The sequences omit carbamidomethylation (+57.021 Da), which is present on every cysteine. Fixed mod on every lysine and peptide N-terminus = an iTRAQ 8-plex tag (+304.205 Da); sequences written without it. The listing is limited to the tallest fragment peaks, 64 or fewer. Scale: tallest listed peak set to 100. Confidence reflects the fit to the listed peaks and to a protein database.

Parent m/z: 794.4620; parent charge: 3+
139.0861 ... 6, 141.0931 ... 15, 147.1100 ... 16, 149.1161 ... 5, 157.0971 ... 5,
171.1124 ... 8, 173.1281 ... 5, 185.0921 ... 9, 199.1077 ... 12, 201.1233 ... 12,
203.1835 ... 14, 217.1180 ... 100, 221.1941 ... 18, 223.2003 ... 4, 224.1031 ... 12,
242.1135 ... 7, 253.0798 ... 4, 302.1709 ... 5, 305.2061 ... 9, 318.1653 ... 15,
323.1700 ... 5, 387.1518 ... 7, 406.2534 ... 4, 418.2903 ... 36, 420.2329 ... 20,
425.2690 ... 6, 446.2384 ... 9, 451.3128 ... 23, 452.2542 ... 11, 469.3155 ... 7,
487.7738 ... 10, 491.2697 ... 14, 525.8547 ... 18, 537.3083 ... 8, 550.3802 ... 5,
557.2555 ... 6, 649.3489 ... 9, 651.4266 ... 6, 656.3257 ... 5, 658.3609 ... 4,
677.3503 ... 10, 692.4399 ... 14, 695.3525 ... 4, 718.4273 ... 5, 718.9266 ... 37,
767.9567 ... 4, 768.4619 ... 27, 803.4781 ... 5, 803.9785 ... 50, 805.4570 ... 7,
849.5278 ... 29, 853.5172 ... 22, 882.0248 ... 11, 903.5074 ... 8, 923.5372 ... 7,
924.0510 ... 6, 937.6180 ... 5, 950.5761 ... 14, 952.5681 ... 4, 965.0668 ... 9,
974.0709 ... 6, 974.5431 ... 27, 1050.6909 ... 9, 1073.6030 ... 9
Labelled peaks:
m/z 217.1180: y2 +PT
m/z 318.1653: y3 +T
m/z 406.2534: b1 +T
m/z 937.6180: b3 +VK
m/z 469.3155: b3^2
m/z 1050.6909: b4 +L
m/z 525.8547: b4^2
m/z 718.9266: b8^2
m/z 768.4619: b9^2 +V
m/z 803.9785: b10^2 +A
m/z 853.5172: b11^2 +V
m/z 882.0248: b12^2 +G
m/z 199.1077: y2-18
m/z 923.5372: b13-18^2
m/z 924.0510: b13-17^2
m/z 974.0709: b14-18^2
m/z 974.5431: b14-17^2
m/z 302.1709: internal-TTV
m/z 387.1518: internal-PSSD
m/z 557.2555: internal-PSSDVA
Call: TVKLPSSDVAVGTTVTPT
Match probability: 99%
Mods: only the fixed ones; Chemical formula: C91[13C]14H181N25[15N]2O34; Calculated monoisotopic mass: 2380.3675 Da; Precursor error: -1.4 ppm; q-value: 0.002; Neutral mass: 2380.364 Da; Specificity: one end was not made by the enzyme

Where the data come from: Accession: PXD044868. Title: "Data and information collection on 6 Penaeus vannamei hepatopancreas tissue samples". Species of origin: Penaeus vannamei. Conditions of this sample: material: hepatopancreas; treatment: white spot syndrome virus infection; time: 12 h post infection. Proteolysis was carried out with trypsin. These spectra were measured on Q Exactive HF.